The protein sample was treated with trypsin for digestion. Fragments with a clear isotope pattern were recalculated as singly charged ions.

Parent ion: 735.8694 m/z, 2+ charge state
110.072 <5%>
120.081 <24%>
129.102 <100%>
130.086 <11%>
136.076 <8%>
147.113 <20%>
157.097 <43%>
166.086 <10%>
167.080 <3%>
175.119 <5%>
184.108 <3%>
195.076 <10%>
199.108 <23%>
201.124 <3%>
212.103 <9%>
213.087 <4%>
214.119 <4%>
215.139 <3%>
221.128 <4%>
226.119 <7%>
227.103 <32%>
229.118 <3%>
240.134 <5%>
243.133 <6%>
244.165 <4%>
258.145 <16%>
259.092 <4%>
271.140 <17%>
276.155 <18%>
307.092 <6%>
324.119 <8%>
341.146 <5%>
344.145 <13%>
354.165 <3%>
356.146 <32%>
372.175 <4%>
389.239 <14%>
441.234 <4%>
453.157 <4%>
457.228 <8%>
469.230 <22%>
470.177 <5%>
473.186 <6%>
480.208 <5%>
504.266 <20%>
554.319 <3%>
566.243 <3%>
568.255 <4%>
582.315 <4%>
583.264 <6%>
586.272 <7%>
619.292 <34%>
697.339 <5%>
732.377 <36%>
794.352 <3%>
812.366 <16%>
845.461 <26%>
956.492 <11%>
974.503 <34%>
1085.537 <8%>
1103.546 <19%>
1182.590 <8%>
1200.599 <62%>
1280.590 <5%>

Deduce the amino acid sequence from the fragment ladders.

A precursor at m/z 735.8694 with charge 2+ means a neutral mass of 1469.724 Da.

y ions read from the C-terminal end; the starting point is water plus a proton (19.018):
y1 147.113: +128.095 = K
y2 276.155: +129.042 = E
y3 389.239: +113.084 = L/I
y4 504.266: +115.027 = D
y5 619.292: +115.026 = D
y6 732.377: +113.085 = L/I
y7 845.461: +113.084 = L/I
y8 974.503: +129.042 = E
y9 1103.546: +129.043 = E
y10 1200.599: +97.053 = P
Intact peptide (MH+) less the final y ion: 270.13 = possibly N + R

b fragments, read from the N-terminus, starting with one proton (1.007):
b? 157.097: +156.090 = possibly R, or G + V
b? 271.140: +114.043 = N

Combined: [156.090]NPEELLDDLEK. These steps give only the mass of each gap. L = Leu or Ile.

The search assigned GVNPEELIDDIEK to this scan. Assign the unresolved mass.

- GV: calculated 156.090, observed 156.090
Calculated mass 1469.725 Da; observed 1469.724 Da.

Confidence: 99%
Ion assignments:
y1: 147.113
y2: 276.155
y3: 389.239
y4: 504.266
y5: 619.292
y6: 732.377
y7: 845.461
y8: 974.503
y9: 1103.546
y10: 1200.599
b2: 157.097
b3: 271.140
y1-NH3: 130.086
y2-H2O: 258.145
y8-H2O: 956.492
y9-H2O: 1085.537
y10-H2O: 1182.590
b5-NH3: 480.208
a2: 129.102
int. NP-CO: 184.108
int. PE-CO: 199.108
int. ID-CO: 201.124
int. NP: 212.103
int. VN: 214.119
int. EL-CO: 215.139
int. PE: 227.103
int. ID: 229.118
int. EL: 243.133
int. EE: 259.092
int. NPE: 341.146
int. IDD: 344.145
int. EEL-H2O: 354.165
int. PEE: 356.146
int. EEL: 372.175
int. LIDD: 457.228
int. PEEL: 469.230
int. DDIE: 473.186
int. PEELI: 582.315
int. PEELID: 697.339